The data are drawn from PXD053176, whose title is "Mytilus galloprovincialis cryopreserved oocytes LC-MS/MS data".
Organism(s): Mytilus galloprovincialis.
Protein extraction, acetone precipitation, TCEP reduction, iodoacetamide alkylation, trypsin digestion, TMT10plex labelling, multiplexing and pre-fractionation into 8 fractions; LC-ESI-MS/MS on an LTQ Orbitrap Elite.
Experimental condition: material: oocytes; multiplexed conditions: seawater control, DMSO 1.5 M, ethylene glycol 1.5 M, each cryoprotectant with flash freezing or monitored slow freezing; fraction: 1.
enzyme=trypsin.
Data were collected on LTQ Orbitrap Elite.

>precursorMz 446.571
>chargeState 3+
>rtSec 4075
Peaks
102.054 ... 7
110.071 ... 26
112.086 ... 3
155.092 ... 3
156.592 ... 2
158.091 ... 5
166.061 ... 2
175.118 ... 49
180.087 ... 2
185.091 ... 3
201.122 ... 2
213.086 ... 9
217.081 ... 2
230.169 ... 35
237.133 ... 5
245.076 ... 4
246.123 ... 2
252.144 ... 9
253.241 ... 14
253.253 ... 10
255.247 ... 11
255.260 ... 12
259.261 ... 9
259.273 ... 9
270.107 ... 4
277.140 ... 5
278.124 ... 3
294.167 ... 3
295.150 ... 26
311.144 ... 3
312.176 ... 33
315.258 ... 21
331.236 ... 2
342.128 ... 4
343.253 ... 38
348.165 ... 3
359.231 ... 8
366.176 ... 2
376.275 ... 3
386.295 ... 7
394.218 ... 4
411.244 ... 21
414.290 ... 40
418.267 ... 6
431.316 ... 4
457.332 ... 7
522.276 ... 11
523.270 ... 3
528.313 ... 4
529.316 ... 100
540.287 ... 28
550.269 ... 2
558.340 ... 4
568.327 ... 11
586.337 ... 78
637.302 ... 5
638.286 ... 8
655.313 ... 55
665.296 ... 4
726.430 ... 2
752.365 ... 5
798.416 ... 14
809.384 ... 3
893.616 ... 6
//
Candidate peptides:
#1 (+229.16)-LADGPDEVHR: about even
#2 (+229.16)-IADGPDEVHR: about even
Leucine and isoleucine cannot be told apart here.
Observed mass: 1336.691 Da
Ions assigned under the best match: 175.118 y(1), 312.176 y(2), 156.592 y(2)²⁺, 411.244 y(3), 540.287 y(4), 655.313 y(5), 752.365 y(6), 809.384 y(7), 343.253 b(1), 414.290 b(2), 529.316 b(3), 586.337 b(4), 798.416 b(6), 158.091 y(1)-NH3, 294.167 y(2)-H2O, 295.150 y(2)-NH3, 394.218 y(3)-NH3, 522.276 y(4)-H2O, 637.302 y(5)-H2O, 638.286 y(5)-NH3, 568.327 b(4)-H2O, 315.258 a(1), 386.295 a(2), 558.340 a(4), 185.091 PD-CO internal, 213.086 PD internal, 217.081 DE-CO internal, 237.133 VH internal, 245.076 DE internal, 270.107 DGP internal, 342.128 PDE internal, 348.165 EVH-H2O internal, 366.176 EVH internal, 102.054 E immonium, 110.071 H immonium, 112.086 R-NH3 immonium, 230.169 whole tag